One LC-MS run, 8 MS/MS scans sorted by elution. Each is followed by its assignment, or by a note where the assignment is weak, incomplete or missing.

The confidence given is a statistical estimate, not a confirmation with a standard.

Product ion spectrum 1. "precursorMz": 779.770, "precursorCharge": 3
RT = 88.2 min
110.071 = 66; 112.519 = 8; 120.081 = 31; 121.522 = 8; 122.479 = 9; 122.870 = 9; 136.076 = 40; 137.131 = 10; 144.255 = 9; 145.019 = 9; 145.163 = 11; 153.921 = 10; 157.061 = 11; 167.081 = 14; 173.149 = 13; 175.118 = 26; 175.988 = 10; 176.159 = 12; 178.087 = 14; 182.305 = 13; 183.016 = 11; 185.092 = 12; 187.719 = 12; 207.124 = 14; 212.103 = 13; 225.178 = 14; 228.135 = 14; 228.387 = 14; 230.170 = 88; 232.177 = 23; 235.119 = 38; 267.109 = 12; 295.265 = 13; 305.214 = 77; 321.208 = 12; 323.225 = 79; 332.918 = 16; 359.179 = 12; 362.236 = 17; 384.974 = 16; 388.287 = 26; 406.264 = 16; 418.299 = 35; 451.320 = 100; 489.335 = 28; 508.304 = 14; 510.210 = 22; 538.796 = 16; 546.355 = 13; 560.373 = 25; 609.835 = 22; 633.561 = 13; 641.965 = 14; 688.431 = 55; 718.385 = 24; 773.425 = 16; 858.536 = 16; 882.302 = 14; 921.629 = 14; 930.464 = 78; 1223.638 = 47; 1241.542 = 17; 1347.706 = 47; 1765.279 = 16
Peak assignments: y1 at 175.12, y8 at 718.39, y10 at 930.46, y13 at 1223.64, b1 at 418.30, b2 at 489.34, b3 at 560.37, b4 at 688.43, b6 at 858.54, parent-H2O+++ at 773.43, cleaved tag at 305.21
Proposed peptides: {"(tmtpro)-LAAQLGAPSPPVPDSAVASAGR via the M+1 peak": "90%"}
Mods: a TMTpro tag on the N-terminus
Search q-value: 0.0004
Organism: Mus musculus
Residues the ladder does not order: L5-G6, A7-S9, P10-V12, P13-D14, S15-G21

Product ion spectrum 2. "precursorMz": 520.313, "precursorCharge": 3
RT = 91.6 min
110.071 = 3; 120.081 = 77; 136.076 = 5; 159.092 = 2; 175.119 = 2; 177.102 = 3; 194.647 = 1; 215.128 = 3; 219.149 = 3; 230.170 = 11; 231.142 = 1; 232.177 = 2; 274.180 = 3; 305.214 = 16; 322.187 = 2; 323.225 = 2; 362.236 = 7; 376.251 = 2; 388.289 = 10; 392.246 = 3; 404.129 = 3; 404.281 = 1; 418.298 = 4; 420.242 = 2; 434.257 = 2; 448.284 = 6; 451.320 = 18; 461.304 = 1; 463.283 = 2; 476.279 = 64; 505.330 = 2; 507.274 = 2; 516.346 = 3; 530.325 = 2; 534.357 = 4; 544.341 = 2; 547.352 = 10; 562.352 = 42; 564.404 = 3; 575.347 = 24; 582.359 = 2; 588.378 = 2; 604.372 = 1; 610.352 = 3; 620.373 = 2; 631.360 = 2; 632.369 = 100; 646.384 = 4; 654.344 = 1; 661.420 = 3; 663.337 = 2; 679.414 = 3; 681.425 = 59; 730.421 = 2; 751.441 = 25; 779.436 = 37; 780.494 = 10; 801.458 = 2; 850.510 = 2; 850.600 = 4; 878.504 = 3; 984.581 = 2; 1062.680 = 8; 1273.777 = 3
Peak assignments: y1 at 451.32, y2 at 534.36, y3 at 681.43, y4 at 780.49, y6 at 984.58, b1 at 362.24, b2 at 476.28, b3 at 575.35, b4 at 632.37, b5 at 779.44, b6 at 878.50, y2-H2O at 516.35, a2 at 448.28, a3 at 547.35, a4 at 604.37, a5 at 751.44, a6 at 850.51, imm(F) at 120.08, cleaved tag at 305.21
Proposed peptides: {"(tmtpro)-GNVGFVFT(-h2o)K(tmtpro)": "90%"}
Mods: a TMTpro tag on the N-terminus, dehydration on T8 and a TMTpro tag on K9
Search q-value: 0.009
Organism: Mus musculus
Residues the ladder does not order: none

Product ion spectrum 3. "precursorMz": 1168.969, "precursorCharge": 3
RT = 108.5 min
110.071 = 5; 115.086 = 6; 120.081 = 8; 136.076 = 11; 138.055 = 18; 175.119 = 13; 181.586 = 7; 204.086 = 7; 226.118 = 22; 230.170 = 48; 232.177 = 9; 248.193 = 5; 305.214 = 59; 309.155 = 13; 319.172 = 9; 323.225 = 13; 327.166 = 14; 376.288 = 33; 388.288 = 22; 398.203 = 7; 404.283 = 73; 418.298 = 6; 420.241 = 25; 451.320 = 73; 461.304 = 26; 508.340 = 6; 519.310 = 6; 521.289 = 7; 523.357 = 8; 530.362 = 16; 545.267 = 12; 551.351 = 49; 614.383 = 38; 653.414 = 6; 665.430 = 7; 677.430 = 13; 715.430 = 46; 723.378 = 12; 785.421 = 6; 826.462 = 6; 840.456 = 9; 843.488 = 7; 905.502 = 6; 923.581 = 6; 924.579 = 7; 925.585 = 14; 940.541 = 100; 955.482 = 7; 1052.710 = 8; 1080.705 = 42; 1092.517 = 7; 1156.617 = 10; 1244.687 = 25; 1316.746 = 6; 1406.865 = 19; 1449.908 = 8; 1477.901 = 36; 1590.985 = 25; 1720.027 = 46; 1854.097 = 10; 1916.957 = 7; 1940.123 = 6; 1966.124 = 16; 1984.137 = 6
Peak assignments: y1 at 451.32, y2 at 614.38, y3 at 715.43, y4 at 843.49, y5 at 940.54, y7 at 1156.62, b1 at 404.28, b2 at 551.35, b4 at 1080.71, b6++ at 653.41, b7 at 1406.87, b8 at 1477.90, b9 at 1590.99, b10 at 1720.03, b12 at 1984.14, y4-NH3 at 826.46, b12-H2O at 1966.12, a1 at 376.29, a2 at 523.36, a4 at 1052.71, a8 at 1449.91, internal-PQ at 226.12, internal-PQT-H2O at 309.16, internal-PQT at 327.17, internal-PQTA at 398.20, internal-PK(tmtpro) at 530.36, internal-FPK(tmtpro) at 677.43, imm(F) at 120.08, imm(Y) at 136.08, cleaved tag at 305.21
Proposed peptides: {"(tmtpro)-VFPK(tmtpro)PQTALEYTFSMSEPQTYK(tmtpro)": "99%"}
Mods: a TMTpro tag on the N-terminus, a TMTpro tag on K4 and a TMTpro tag on K22
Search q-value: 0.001
Organism: Mus musculus
Residues the ladder does not order: P3-K4, P5-Q6, Y11-T12, F13-M15, S16-E17

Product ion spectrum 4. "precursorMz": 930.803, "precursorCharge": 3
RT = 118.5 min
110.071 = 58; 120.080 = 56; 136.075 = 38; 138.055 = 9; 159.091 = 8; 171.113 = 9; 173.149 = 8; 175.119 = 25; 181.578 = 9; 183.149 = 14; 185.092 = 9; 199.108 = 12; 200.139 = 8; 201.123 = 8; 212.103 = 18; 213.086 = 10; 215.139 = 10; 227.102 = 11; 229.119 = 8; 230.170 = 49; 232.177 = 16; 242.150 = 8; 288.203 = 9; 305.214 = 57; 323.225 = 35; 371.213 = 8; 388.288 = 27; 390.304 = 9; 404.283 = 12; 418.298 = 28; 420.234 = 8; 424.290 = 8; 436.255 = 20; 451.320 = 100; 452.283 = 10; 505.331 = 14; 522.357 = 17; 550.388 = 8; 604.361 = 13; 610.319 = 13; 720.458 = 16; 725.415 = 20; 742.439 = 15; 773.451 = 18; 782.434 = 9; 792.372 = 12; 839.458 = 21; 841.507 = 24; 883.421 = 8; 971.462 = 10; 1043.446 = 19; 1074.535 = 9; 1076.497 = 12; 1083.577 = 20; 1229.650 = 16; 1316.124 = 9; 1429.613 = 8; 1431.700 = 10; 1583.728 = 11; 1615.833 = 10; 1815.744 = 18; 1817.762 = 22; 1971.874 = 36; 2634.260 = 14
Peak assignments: y1 at 451.32, y2 at 522.36, y4 at 720.46, y10 at 1431.70, y12 at 1615.83, b1 at 436.26, b3 at 610.32, b7 at 1076.50, b12 at 1583.73, b15 at 1971.87, y2-NH3 at 505.33, imm(F) at 120.08, cleaved tag at 305.21
Proposed peptides: {"(tmtpro)-MSSFGDFVALSDIC(cam)DVPTAK(tmtpro) plus a sodium ion in place of a proton (+21.982 Da), site not determined": "90%"}
Organism: Mus musculus

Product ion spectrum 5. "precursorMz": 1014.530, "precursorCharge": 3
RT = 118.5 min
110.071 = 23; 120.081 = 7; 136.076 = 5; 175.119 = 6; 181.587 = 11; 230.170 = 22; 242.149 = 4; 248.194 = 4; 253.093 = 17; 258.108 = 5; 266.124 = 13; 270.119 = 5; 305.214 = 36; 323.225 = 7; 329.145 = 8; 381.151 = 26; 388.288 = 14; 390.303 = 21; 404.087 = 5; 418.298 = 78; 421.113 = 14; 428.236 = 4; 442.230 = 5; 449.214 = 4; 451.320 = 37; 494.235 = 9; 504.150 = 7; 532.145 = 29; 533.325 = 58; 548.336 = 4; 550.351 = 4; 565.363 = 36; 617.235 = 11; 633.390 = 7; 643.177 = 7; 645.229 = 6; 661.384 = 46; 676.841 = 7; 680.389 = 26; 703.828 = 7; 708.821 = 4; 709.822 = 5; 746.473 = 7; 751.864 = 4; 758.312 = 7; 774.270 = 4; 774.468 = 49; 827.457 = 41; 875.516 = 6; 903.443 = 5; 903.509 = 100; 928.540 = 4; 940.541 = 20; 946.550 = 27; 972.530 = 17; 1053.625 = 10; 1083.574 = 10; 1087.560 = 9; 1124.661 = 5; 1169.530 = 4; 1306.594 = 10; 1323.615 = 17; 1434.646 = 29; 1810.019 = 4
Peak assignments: y1 at 451.32, y2 at 565.36, y3 at 680.39, y4 at 827.46, y5 at 940.54, y6 at 1053.63, y7 at 1124.66, b1 at 418.30, b2 at 533.33, b3 at 661.38, b4 at 774.47, b5 at 903.51, b7 at 1169.53, b8 at 1306.59, b9 at 1434.65, y2-NH3 at 548.34, b9-H2O++ at 708.82, a1 at 390.30, a3 at 633.39, a4 at 746.47, a5 at 875.52, internal-QL at 242.15, internal-DH at 253.09, internal-QE at 258.11, internal-HQ at 266.12, internal-QEA at 329.15, internal-DHQ at 381.15, internal-C(triox)DH at 404.09, internal-IQEA at 442.23, internal-DHQL at 494.24, internal-C(triox)DHQ at 532.15, imm(H) at 110.07, imm(F) at 120.08, cleaved tag at 305.21
Proposed peptides: {"(tmtpro)-IDQLEC(triox)DHQLIQEALIFDNK(tmtpro)": "90%"}
Mods: a TMTpro tag on the N-terminus, trioxidation on C6 and a TMTpro tag on K20
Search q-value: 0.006
Organism: Mus musculus
Residues the ladder does not order: C6-D7, L10-E13

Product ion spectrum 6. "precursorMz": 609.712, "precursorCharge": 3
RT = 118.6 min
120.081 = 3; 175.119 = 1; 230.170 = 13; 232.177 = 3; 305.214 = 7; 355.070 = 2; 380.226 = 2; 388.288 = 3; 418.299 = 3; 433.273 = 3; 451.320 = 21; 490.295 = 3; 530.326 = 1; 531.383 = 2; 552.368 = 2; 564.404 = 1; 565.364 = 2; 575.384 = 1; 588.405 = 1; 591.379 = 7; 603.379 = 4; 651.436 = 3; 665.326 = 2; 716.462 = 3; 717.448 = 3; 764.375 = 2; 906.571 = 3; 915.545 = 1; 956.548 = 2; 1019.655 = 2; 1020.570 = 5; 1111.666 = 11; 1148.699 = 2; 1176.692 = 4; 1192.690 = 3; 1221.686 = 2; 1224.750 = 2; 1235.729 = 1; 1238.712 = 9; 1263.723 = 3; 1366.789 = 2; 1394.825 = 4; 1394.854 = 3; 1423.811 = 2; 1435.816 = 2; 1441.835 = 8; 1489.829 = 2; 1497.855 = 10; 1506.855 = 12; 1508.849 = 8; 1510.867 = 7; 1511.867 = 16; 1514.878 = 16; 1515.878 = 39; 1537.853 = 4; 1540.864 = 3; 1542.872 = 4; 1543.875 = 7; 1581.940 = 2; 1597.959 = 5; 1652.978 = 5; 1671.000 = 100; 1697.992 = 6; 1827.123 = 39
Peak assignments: y1 at 451.32, y2 at 564.40, y3 at 651.44, y5 at 915.55, y7 at 1111.67, y8 at 1224.75, y10 at 1394.85, b1 at 433.27, b2 at 490.30, b3 at 603.38, b4 at 716.46, b8 at 1176.69, b9 at 1263.72, a3 at 575.38, a8 at 1148.70, a9 at 1235.73, parent at 1827.12, cleaved tag at 305.21
Proposed peptides: {"(tmtpro)-QGLLPVLESLK(tmtpro) with a sodium ion in place of a proton (+21.982 Da); the site is not settled": "40%", "anything else": "60%"}

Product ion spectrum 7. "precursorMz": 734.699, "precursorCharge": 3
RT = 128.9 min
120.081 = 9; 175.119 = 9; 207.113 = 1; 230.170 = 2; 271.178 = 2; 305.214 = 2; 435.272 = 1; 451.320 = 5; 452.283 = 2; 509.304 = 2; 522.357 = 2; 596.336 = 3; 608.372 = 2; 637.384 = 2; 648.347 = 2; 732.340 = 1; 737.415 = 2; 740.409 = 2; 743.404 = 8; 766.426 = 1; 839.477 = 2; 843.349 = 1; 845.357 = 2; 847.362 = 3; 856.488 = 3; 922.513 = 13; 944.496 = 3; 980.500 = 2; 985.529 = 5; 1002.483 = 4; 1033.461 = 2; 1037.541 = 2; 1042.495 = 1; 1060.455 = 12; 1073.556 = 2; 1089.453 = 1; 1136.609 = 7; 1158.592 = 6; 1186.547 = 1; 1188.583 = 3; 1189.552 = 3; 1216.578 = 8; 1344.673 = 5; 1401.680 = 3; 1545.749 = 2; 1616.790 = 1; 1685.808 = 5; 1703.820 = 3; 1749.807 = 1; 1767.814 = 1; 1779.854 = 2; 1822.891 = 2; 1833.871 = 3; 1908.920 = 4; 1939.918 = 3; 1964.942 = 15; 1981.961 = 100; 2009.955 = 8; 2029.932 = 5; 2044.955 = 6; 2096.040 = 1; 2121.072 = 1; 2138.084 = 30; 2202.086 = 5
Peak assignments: y1 at 175.12, y3 at 435.27, y6 at 740.41, y7 at 839.48, b1 at 452.28, b2 at 509.30, b3 at 608.37, b4 at 737.42, b6 at 980.50, b8 at 1216.58, b13 at 1767.81, y2-NH3 at 271.18, y8-CH4SO at 922.51, y10-CH4SO at 1158.59, y12-CH4SO at 1401.68, b11-CH4SO at 1545.75, b12-CH4SO at 1616.79, b13-CH4SO at 1703.82, b13-H2O at 1749.81, b15-H2O at 2009.96, a8 at 1188.58, parent at 2202.09, imm(F) at 120.08, cleaved tag at 305.21
Proposed peptides: {"(tmtpro)-FGVEQDVDM(ox)VFASFIR with a sodium ion in place of a proton (+21.982 Da) (unlocalised)": "90%"}
Organism: Mus musculus

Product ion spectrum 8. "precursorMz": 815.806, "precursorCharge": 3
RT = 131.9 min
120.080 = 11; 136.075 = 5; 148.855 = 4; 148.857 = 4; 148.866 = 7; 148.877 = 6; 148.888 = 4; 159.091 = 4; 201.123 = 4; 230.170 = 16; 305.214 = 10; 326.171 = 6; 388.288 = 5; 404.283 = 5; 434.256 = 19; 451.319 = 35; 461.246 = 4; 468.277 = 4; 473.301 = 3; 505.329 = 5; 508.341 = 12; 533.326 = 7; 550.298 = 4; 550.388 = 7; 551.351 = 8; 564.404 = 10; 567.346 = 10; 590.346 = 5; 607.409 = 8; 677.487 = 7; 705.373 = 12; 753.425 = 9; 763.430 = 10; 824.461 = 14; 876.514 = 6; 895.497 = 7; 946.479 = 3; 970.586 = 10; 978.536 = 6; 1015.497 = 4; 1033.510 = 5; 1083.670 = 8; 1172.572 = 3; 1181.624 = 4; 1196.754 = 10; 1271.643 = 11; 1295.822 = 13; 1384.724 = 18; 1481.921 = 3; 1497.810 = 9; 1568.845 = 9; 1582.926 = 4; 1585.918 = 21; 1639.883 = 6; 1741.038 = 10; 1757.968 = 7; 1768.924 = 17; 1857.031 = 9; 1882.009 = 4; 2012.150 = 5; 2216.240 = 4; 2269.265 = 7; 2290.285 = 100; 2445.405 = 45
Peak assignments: none
Proposed peptides: unknown

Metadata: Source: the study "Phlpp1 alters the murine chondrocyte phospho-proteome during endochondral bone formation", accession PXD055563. Biological source: Mus musculus. Experimental condition: material: chondrocytes; extract: total protein (unenriched); fraction: 08. The sample was digested using trypsin. Acquisition was done on Orbitrap Fusion Lumos.